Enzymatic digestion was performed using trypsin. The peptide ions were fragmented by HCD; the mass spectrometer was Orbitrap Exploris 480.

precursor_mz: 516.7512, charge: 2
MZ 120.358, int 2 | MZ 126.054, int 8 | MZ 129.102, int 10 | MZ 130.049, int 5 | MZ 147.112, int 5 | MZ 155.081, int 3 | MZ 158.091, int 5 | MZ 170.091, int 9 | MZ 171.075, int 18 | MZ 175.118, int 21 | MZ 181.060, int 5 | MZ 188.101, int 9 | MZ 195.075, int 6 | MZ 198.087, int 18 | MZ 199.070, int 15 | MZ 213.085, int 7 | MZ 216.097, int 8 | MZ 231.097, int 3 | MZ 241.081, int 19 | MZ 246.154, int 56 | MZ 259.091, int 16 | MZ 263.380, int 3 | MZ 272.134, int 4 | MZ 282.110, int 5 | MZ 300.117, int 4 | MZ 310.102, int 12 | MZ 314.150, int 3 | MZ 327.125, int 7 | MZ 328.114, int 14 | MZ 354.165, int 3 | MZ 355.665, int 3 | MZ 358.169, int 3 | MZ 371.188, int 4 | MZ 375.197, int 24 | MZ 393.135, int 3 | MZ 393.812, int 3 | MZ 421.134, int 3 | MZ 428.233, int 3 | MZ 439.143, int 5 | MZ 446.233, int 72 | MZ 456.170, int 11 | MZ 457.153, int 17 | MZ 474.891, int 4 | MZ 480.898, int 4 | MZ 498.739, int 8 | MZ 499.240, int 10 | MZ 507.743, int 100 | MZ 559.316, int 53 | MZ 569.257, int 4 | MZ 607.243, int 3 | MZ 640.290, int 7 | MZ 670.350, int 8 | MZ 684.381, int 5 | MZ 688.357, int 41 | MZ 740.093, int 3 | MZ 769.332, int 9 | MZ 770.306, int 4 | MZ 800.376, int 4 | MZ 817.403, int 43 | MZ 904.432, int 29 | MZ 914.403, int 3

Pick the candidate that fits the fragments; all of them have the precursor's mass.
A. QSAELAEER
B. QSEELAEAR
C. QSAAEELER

B fits best. The counts of b and y ions that match are 4 for A, 9 for B and 5 for C.

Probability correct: 0.99
Annotation: 507.743: parent-18^2 | 446.233: y4 | 246.154: y2 | 559.316: y5 | 817.403: y7 | 688.357: y6 | 904.432: y8 | 375.197: y3 | 175.118: y1 | 241.081: internal-EE-18 | 198.087: b2-18 | 457.153: b4-17 | 259.091: internal-EE | 199.070: b2-17 | 328.114: b3-17 | 456.170: b4-18 | 188.101: a2 | 769.332: b7-18 | 216.097: b2 | 670.350: y6-18 | 640.290: b6-18 | 327.125: b3-18 | 158.091: y1-17 | 569.257: b5-18 | 800.376: y7-17 | 231.097: internal-EE-28 | 358.169: y3-17